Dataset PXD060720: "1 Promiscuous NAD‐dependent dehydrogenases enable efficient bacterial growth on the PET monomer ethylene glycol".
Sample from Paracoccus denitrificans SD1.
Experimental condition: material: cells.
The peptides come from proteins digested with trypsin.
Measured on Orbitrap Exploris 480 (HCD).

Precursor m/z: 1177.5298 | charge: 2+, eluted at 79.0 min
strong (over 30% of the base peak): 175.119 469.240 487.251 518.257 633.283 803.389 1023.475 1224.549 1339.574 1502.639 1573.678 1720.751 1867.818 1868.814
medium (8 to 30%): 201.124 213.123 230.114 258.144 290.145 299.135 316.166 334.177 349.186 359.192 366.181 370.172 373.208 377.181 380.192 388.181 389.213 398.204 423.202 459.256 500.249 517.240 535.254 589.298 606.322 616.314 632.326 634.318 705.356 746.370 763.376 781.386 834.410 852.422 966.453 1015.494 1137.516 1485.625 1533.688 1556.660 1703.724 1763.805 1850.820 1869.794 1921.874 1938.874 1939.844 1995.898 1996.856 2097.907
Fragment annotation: y1+ (175.12), y2+ (290.15), y3+ (389.21), y4+ (518.26), y5+ (633.28), y6+ (746.37), y7+ (803.39), y8+ (966.45), y9+ (1023.48), y10+ (1137.52), y11+ (1224.55), y12+ (1339.57), y13+ (1502.64), y14+ (1573.68), y15+ (1720.75), y16+ (1867.82), b3+ (258.14), b4+ (359.19), b6+ (487.25), b7+ (634.32), b8+ (781.39), b9+ (852.42), b10+ (1015.49), y4-H2O+ (500.25), y13-NH3+ (1485.63), y14-NH3+ (1556.66), y15-NH3+ (1703.72), b5-H2O+ (398.20), b6-H2O+ (469.24), b7-H2O+ (616.31), b8-H2O+ (763.38), b9-H2O+ (834.41), a6+ (459.26), a7+ (606.32), internal VT (201.12), internal TGA (230.11), internal YGI (334.18), internal AFF (366.18), internal TGAF (377.18), internal GAFF (423.20), y16+ M+1 (1868.81)
Interpretation: SAVTGAFFAYDSNGYGIDEVDR - very high
Mods: none
Formula: C104H148N26O37
Calculated monoisotopic mass: 2353.0499 Da
Mass error: -2.0 ppm
Matched intensity: 79%
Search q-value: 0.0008
Taxon: Paracoccus denitrificans
Stretches of unproven order: S1-V3, G5-A6